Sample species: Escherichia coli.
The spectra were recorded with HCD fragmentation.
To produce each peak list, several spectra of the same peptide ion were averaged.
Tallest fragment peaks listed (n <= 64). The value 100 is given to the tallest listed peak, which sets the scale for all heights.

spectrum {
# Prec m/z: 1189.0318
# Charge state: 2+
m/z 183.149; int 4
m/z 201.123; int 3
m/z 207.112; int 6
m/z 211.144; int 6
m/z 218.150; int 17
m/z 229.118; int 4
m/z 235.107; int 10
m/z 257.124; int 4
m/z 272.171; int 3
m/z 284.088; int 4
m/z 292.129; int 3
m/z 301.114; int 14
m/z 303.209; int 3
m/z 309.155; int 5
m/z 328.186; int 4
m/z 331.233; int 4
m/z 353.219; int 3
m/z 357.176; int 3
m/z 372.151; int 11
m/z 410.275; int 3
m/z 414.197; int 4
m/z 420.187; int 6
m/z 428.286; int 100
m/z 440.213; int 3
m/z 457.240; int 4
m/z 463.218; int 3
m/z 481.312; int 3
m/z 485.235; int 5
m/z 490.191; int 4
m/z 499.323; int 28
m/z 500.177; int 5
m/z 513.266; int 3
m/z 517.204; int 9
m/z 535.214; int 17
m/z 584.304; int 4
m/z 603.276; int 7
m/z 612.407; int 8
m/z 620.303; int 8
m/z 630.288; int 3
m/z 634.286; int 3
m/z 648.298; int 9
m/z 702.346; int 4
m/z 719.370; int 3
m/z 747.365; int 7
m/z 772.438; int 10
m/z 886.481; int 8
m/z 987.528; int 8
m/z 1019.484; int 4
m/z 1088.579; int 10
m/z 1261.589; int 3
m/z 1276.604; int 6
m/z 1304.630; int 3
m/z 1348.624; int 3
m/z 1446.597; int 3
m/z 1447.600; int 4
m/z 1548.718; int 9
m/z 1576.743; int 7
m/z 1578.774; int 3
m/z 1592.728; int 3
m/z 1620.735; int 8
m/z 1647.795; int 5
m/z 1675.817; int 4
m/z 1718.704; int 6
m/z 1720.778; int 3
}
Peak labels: 218.150 [y2]; 331.233 [y3]; 428.286 [y4]; 499.323 [y5]; 612.407 [y6]; 235.107 [b2]; 292.129 [b3]; 420.187 [b4]; 535.214 [b5]; 648.298 [b6]; 747.365 [b7]; 1019.484 [b10]; 201.123 [y2-NH3]; 410.275 [y4-H2O]; 517.204 [b5-H2O]; 630.288 [b6-H2O]; 207.112 [a2]; 620.303 [a6]; 719.370 [a7]; 183.149 [int PL-CO]; 211.144 [int PL]; 229.118 [int DI]; 257.124 [int AGQ]; 301.114 [int GQD]; 328.186 [int DIV]; 353.219 [int APLA]; 357.176 [int QDI]; 372.151 [int AGQD]; 414.197 [int GQDI]
Peptide candidates:
  YAGQDIVSNASC[Carbamidomethyl]TT[Phospho]NCLAPLAK [0.40]
  YAGQDIVSNASC[Carbamidomethyl]T[Phospho]TNCLAPLAK [0.35]
  YAGQDIVSNAS[Phospho]C[Carbamidomethyl]TTNCLAPLAK [0.20]
The doubt is over which residue is modified.
From protein: Glyceraldehyde-3-phosphate dehydrogenase A (gapA, P0A9B2)
Protein positions: 139-160